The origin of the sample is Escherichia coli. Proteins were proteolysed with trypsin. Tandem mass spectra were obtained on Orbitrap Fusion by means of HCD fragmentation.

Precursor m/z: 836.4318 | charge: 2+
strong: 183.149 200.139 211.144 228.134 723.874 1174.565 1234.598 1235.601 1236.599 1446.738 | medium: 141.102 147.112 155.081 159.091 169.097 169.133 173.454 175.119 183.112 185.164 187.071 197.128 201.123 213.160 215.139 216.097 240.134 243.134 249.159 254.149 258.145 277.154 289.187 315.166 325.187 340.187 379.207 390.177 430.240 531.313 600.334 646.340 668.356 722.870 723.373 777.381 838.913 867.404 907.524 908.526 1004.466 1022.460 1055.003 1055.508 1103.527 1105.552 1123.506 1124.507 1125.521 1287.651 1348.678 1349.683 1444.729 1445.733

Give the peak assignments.
y1 +K (147.112); y3 +AA (289.187); y5 +LE (531.313); y6 +D (646.340); y7 +M (777.381); y10 +TNI (1105.552); y11 +E (1234.598); y13 +PI (1444.729); y13++ (722.870); b2 +NL (228.134); b3 +P (325.187); b6 +IET (668.356); y2-NH3 (201.123); a2 (200.139); int. PIE (340.187); y13++ isotope (723.373); y13++ 2nd isotope (723.874); y11 isotope (1235.601); y11 2nd isotope (1236.599); y13 isotope (1445.733); y13 2nd isotope (1446.738)

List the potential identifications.
NLPIETNIMDLEAAK
Posterior probability: 0.99

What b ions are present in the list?
b2, b3 and b6.

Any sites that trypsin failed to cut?
None.

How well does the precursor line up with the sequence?
Theoretical m/z 836.4347; mass error -3.5 ppm.

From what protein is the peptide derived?
Alanine--tRNA ligase (alaS, Q8X3W8), residues 623 to 637.